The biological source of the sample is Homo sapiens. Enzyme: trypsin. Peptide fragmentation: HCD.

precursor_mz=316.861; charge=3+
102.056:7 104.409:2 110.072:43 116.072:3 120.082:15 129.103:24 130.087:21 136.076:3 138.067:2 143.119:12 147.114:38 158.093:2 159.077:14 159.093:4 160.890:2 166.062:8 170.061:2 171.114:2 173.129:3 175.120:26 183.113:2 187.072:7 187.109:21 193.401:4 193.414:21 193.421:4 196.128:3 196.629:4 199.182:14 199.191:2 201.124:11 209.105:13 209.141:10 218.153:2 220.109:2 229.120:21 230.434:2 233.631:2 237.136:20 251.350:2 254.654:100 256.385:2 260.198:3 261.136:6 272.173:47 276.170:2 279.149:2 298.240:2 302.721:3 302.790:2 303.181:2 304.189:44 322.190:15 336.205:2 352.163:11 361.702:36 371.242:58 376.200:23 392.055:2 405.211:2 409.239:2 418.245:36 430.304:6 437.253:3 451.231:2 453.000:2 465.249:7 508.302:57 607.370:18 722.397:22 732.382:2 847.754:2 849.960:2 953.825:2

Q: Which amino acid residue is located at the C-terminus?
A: Arginine, symbol R.

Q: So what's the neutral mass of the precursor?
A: 947.561 Da, which is the difference m/z − 1.00728 multiplied by 3.

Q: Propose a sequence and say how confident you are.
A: ILN(+0.98)VHVPR
Assignment confidence: 99%

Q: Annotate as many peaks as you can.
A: 175.120: y1 | 272.173: y2 | 371.242: y3 | 508.302: y4 | 254.654: y4(2+) | 607.370: y5 | 304.189: y5(2+) | 722.397: y6 | 361.702: y6(2+) | 418.245: y7(2+) | 158.093: y1-NH3 | 199.182: a2 | 201.124: internal LN(+0.98)-CO | 209.141: internal VH-CO | 229.120: internal LN(+0.98) | 237.136: internal VH | 336.205: internal VHV | 352.163: internal N(+0.98)VH | 451.231: internal N(+0.98)VHV | 465.249: internal LN(+0.98)VH | 110.072: imm H

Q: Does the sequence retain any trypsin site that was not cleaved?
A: None present.